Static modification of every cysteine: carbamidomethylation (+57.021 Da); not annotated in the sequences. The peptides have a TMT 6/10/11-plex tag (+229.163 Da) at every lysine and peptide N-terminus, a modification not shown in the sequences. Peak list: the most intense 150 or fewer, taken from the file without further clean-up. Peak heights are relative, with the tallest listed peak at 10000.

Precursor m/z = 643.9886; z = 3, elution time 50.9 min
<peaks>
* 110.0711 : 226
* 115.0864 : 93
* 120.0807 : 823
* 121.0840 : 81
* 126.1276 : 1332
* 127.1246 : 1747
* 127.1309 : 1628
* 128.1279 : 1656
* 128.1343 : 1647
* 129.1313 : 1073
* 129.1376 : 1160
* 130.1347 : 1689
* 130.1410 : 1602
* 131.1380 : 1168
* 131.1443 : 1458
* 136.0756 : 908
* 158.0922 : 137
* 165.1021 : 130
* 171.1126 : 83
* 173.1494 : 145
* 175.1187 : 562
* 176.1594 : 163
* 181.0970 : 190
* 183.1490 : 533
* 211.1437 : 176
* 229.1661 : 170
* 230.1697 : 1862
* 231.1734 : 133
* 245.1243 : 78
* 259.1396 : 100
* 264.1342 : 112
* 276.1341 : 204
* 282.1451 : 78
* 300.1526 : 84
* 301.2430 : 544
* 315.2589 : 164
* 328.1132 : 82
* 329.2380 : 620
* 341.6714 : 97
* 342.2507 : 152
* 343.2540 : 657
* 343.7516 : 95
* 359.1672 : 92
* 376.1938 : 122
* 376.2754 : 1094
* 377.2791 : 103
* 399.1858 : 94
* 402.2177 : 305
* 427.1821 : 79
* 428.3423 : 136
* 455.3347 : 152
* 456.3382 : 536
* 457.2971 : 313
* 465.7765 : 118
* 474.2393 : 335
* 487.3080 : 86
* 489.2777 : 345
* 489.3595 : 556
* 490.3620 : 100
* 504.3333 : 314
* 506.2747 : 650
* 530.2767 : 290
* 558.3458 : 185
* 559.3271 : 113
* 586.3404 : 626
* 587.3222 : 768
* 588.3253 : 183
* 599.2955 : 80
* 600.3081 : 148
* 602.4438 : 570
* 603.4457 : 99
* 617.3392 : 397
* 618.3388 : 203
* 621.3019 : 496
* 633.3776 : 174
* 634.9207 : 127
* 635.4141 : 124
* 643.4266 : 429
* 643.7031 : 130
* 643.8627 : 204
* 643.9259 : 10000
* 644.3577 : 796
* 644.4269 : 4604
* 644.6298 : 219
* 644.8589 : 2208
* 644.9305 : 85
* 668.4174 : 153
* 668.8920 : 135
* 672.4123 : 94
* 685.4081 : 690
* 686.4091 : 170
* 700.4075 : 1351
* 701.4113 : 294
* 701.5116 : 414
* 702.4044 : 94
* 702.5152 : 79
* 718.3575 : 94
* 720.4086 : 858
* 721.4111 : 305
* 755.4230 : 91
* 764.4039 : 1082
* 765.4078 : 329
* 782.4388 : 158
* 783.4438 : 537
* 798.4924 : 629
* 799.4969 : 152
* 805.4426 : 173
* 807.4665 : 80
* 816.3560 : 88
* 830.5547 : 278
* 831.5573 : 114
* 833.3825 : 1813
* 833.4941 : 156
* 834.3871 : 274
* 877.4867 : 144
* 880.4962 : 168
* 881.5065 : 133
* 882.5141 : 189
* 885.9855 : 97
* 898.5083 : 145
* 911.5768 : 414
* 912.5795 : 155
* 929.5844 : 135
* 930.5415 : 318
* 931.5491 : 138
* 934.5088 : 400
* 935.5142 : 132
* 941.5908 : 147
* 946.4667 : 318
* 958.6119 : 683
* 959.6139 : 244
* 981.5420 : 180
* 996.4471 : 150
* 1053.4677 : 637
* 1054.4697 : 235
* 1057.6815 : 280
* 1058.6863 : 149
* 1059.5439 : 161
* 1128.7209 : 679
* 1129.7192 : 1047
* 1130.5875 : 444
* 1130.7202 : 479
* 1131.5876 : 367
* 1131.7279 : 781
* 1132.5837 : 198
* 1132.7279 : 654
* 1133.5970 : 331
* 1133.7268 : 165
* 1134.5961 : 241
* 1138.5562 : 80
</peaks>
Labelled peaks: y1 = 175.1187, y3 = 376.1938, y4 = 489.2777, y5 = 617.3392, y6 = 764.4039, y7 = 877.4867, y8 = 934.5088, b2 = 402.2177, b3 = 530.2767, b5 = 718.3575, b6 = 833.3825, b7 = 996.4471, b8 = 1053.4677, y1-17 = 158.0922, y2-17 = 245.1243, y3-17 = 359.1672, y5-17 = 600.3081, b4-18 = 599.2955, b6-17 = 816.3560, immonium F = 120.0807, immonium Y = 136.0756, cleaved tag = 230.1697, reporter ion = 126.1276, reporter ion = 127.1246, reporter ion = 127.1309, reporter ion = 128.1279, reporter ion = 128.1343, reporter ion = 129.1313, reporter ion = 129.1376, reporter ion = 130.1347, reporter ion = 130.1410, reporter ion = 131.1380, reporter ion = 131.1443, immonium F M+1 = 121.0840, cleaved tag M+1 = 231.1734, y5 M+1 = 618.3388, y6 M+1 = 765.4078, b6 M+1 = 834.3871, y8 M+1 = 935.5142, b8 M+1 = 1054.4697
Peptide candidates:
1. GDQSTDYGIFQINSR 99%
Formula: C80[13C]4H129N22[15N]O29 | Calculated monoisotopic mass: 1928.9431 Da | Error: +0.4 ppm | Cleavages seen: 11 of 14 | Protein match: Lysozyme C-2 (Lyz2, P08905) | Species: Mus musculus | Order taken from the database: G1-D2, S4-T5, N13-S14
Likely also present: VQEVLLK (2+, m/z 643.93): y1 = 376.2754, b2 = 457.2971, y2 = 489.3595, b3 = 586.3404, y3 = 602.4438, b4 = 685.4081, y4 = 701.5116, b5 = 798.4924, y5 = 830.5547, b6 = 911.5768, y6 = 958.6119

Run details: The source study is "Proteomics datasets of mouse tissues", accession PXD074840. The sample is from Mus musculus. Recorded for this sample: strain: C57BL/6N; sex: male and female mixed in TMT set. Proteolytic enzyme: trypsin. Measured on Orbitrap Exploris 240 (HCD).